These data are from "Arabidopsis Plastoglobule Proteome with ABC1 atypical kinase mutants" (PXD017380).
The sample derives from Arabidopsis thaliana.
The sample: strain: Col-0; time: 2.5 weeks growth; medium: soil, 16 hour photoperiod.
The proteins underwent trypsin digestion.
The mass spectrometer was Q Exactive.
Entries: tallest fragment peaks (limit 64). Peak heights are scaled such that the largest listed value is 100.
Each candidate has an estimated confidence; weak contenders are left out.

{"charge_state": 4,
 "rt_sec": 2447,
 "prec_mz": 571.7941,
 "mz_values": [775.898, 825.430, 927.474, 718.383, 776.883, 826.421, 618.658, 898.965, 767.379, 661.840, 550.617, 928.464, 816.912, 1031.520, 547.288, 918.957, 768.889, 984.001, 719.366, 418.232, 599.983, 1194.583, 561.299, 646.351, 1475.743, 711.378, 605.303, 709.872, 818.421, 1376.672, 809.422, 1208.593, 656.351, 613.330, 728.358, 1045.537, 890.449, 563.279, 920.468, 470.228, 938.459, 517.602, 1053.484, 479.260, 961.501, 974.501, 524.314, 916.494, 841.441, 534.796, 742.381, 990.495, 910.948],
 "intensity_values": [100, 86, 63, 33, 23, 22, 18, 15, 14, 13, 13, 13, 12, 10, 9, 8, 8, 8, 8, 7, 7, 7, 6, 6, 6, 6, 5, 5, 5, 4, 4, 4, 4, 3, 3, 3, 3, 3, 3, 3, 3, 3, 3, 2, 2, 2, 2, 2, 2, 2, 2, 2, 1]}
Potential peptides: no peptide assigned